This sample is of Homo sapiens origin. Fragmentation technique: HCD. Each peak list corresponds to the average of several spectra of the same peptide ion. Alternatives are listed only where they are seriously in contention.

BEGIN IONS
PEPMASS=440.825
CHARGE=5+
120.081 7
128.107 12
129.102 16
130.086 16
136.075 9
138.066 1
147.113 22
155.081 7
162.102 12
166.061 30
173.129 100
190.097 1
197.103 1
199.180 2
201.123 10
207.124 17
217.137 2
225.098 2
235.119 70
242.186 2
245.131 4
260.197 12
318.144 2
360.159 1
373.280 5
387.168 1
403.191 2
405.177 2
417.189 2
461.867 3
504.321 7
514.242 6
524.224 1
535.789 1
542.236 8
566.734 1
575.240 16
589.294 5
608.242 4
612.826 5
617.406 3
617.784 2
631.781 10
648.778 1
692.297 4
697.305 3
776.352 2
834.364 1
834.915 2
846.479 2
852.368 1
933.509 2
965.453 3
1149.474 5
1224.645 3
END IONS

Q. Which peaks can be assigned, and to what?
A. 129.102 = y1-H2O, 130.086 = y1-NH3, 136.075 = imm. Y, 147.113 = y1, 155.081 = int. PG, 173.129 = a2, 197.103 = int. SH-CO, 201.123 = b2, 207.124 = int. PH-CO, 217.137 = int. LM-CO, 225.098 = int. SH, 235.119 = int. PH, 242.186 = y2-H2O, 245.131 = int. LM, 260.197 = y2, 318.144 = int. PGY, 360.159 = int. DLM, 373.280 = y3, 405.177 = int. PGYS, 504.321 = y4, 535.789 = y9(2+), 542.236 = int. PGYSH, 608.242 = int. PGHSND, 612.826 = y11(2+), 617.406 = y5, 834.915 = y15(2+), 846.479 = y7, 933.509 = y8, 1224.645 = y11

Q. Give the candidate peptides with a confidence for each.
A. SIPHPGYSHPGHSNDLMLIK [99%]

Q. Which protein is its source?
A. Kallikrein-5 (KLK5, Q9Y337), residues 139 to 158.

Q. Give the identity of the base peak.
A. m/z 173.129 corresponds to a2, i.e. the first 2 residues (SI), charge 1+, minus CO.

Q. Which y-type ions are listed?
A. y1, y2, y3, y4, y5, y7, y8, y9, y11 and y15.